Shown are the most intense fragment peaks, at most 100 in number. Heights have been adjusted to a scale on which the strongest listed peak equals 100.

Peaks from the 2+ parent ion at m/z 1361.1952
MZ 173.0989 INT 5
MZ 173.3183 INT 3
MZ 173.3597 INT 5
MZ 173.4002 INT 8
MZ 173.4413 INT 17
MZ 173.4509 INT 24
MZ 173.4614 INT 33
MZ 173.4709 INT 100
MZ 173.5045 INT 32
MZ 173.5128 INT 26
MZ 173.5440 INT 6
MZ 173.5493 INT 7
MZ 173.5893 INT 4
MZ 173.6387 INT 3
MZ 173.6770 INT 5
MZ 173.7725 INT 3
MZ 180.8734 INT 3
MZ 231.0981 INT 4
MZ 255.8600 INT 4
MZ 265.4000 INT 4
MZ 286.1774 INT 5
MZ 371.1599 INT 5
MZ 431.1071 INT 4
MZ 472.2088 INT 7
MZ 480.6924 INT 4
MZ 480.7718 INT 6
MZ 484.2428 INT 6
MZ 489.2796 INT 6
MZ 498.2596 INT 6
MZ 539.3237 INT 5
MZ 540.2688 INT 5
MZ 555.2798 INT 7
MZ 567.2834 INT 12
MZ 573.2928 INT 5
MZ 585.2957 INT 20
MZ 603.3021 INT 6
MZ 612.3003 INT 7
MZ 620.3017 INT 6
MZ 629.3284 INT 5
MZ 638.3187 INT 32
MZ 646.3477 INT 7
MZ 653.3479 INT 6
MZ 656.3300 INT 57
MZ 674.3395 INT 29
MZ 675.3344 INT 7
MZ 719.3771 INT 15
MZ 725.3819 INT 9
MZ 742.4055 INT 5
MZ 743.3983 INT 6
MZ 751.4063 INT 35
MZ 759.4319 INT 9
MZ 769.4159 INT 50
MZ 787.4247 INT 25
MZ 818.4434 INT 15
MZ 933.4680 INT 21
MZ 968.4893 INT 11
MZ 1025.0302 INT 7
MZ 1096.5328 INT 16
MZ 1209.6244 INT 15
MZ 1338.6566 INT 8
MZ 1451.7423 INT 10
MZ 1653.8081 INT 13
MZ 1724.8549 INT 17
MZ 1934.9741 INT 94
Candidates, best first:
* GTETTLALPIASDLELYDVTENSLR (prob. 0.99)
Modifications: none
Theoretical neutral mass: 2720.3756 Da
Explained intensity: 49%
Bond coverage: 13 of 24
Measured neutral mass: 2720.376 Da
Residues the ladder does not order: G1-L6, P9-I10, S12-D13, T20-E21, N22-R25
Peak annotations:
ion	m/z
int. TE	231.0981
int. TLA	286.1774
b4-H2O	371.1599
b5-H2O	472.2088
int. PIASD	484.2428
y4	489.2796
b6-H2O	585.2957
b6	603.3021
a7	646.3477
b7-H2O	656.3300
b7	674.3395
y6	719.3771
a8	759.4319
b8-H2O	769.4159
b8	787.4247
y7	818.4434
y8	933.4680
y9	1096.5328
y10	1209.6244
y11	1338.6566
y12	1451.7423
y14	1653.8081
y15	1724.8549
y17	1934.9741

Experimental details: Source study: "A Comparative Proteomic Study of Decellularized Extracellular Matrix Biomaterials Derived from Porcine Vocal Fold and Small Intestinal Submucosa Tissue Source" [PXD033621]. Sample species: Sus scrofa. Experimental condition: material: small intestinal submucosa; treatment: decellularized (commercial). Proteolysis: trypsin. Spectra from Orbitrap Fusion.